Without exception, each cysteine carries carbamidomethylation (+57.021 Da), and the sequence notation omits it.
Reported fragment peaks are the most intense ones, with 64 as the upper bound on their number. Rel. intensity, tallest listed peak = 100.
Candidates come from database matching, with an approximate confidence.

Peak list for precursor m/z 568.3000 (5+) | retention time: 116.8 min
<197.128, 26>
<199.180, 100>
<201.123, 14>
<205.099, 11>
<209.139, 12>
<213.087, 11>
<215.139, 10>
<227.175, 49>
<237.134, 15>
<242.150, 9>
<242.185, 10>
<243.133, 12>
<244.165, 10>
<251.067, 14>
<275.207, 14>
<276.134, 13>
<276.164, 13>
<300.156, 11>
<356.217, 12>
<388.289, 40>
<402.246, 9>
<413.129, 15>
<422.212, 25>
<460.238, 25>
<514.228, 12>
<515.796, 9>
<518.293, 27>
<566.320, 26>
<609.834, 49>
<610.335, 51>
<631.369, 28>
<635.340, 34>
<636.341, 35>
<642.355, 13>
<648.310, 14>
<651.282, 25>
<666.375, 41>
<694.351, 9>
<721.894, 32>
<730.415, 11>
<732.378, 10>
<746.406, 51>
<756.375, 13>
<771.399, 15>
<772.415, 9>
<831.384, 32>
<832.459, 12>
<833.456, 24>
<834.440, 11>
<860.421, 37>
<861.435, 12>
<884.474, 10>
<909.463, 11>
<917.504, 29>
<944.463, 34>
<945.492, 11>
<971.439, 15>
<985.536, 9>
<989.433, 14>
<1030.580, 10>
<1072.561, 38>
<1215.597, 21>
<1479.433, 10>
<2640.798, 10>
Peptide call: LLEGEDVKTTEYQLSTLEERDIKK - 99%
PTMs: none; Share of listed intensity explained: 42%; From protein: Keratin, type I cytoskeletal 20 (KRT20, P35900); Position in protein: 373-396; Order not fixed by the main ion series: G4-V7, T10-E11, E18-D21
Labelled peaks:
ion	m/z
a2	199.18
b2	227.18
y2	275.21
LEG internal	300.16
b3	356.22
y3	388.29
KTTE internal	460.24
y8^2+	515.80
y9^2+	566.32
y10^2+	609.83
y10^2+ isotope	610.34
y11^2+	666.38
y12-NH3^2+	721.89
y12^2+	730.42
b7	756.38
b8	884.47
y7	917.50
b9	985.54
y8	1030.58
b11	1215.60
Looks chimeric with: HVQGPEPAKEVLLKDLLETR, charge 4, m/z 568.82; its peaks: b2 237.13, y2 276.16, b4 422.21, y4 518.29, b6 648.31, y6 746.41

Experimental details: Organism: Homo sapiens. Sample details: material: colon mucosa biopsy (sigmoid); clinical group: ulcerative colitis (non-inflamed tissue); method: nanoLC C18, Q Exactive Plus, positive DDA, label-free. The proteins underwent trypsin digestion. Ions fragmented via HCD.